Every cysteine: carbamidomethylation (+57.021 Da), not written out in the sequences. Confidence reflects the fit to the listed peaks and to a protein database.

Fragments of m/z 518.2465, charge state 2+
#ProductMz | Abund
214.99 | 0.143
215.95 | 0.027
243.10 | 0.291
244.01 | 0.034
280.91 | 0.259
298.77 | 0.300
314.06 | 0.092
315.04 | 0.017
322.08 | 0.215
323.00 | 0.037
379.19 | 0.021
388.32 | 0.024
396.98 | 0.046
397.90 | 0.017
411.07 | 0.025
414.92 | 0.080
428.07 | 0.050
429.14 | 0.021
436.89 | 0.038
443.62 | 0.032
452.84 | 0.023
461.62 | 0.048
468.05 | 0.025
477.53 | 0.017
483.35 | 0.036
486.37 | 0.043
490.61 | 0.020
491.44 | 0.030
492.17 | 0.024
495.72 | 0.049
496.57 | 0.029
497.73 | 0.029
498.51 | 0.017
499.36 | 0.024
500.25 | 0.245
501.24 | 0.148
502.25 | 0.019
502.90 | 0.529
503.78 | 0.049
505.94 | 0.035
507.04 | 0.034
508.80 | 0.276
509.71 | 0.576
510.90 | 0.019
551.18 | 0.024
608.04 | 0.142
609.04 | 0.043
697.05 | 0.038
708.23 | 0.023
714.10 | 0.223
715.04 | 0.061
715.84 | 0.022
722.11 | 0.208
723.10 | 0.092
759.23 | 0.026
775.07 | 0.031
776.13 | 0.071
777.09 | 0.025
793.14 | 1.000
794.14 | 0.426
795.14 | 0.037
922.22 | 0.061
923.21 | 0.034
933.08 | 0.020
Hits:
* IEANGNDFR (prob. 99%)
Mods: none
Chemical formula: C43H66N14O16
Error: +0.3 ppm
Explained intensity: 50%
Bonds covered: 6 of 8
Precursor neutral mass: 1034.478 Da
Residues the ladder does not order: N6-D7, F8-R9
Peak annotations: a(2) 214.99, b(2) 243.10, b(3) 314.06, y(2) 322.08, y(7)++ 396.98, b(4)-NH3 411.07, b(4) 428.07, b(5)-NH3 468.05, y(4) 551.18, y(5) 608.04, y(5) isotope 609.04, b(7)-NH3 697.05, b(7) 714.10, b(7) isotope 715.04, y(6) 722.11, y(6) isotope 723.10, y(7)-NH3 776.13, y(7)-NH3 isotope 777.09, y(7) 793.14, y(7) isotope 794.14, y(8) 922.22, y(8) isotope 923.21

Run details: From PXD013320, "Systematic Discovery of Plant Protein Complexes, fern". Sample from Ceratopteris richardii. Sample details: run type: fraction series; material: frond extract; extract: native extract, size exclusion chromatography. Digestion: trypsin. Source instrument: Orbitrap Fusion. The fragment scans are low resolution (about ±0.5 m/z).